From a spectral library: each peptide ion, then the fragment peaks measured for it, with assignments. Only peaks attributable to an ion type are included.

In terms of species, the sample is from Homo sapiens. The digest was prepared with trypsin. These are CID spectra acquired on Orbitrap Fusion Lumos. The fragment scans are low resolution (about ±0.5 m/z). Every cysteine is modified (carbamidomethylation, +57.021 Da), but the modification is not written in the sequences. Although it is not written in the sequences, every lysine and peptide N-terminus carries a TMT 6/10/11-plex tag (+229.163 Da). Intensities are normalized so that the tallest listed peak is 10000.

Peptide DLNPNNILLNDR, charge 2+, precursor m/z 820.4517
345.21;3091 = b1
430.30;867 = a2
458.39;1902 = b2
517.32;1123 = y4
544.36;1560 = a3
572.37;6709 = b3
630.37;1200 = y5
743.39;703 = y6
755.47;386 = a5
783.59;709 = b5
811.83;7114 = precursor-H2O++
857.52;529 = y7
897.49;1639 = b6
971.58;593 = y8
1010.67;2617 = b7
1051.58;591 = y9-NH3
1068.66;10000 = y9
1069.84;500 = y9 isotope
1106.70;403 = b8-NH3
1123.72;2942 = b8
1165.65;797 = y10-NH3
1182.68;3977 = y10
1236.74;1350 = b9
1295.79;2949 = y11
1350.80;375 = b10
1448.85;824 = b11-NH3
1465.79;5581 = b11
1466.78;453 = b11 isotope
ID confidence: 0.99

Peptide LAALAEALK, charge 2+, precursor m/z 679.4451
315.28;1808 = a1
343.26;4580 = b1
376.27;5571 = y1
377.15;265 = y1 isotope
386.33;685 = a2
414.29;5200 = b2
457.37;625 = a3
485.39;7490 = b3
489.40;3872 = y2
560.47;7793 = y3
570.43;870 = a4
598.44;8525 = b4
599.25;252 = b4 isotope
641.51;366 = a5
669.49;4358 = b5
689.48;4666 = y4
690.50;293 = y4 isotope
760.54;10000 = y5
761.51;275 = y5 isotope
770.54;622 = a6
798.54;7334 = b6
799.44;530 = b6 isotope
869.57;5669 = b7
870.56;347 = b7 isotope
873.57;6172 = y6
874.54;411 = y6 isotope
944.63;5796 = y7
945.62;414 = y7 isotope
954.63;232 = a8
982.66;4089 = b8
1015.70;8691 = y8
1016.76;428 = y8 isotope
ID confidence: 0.99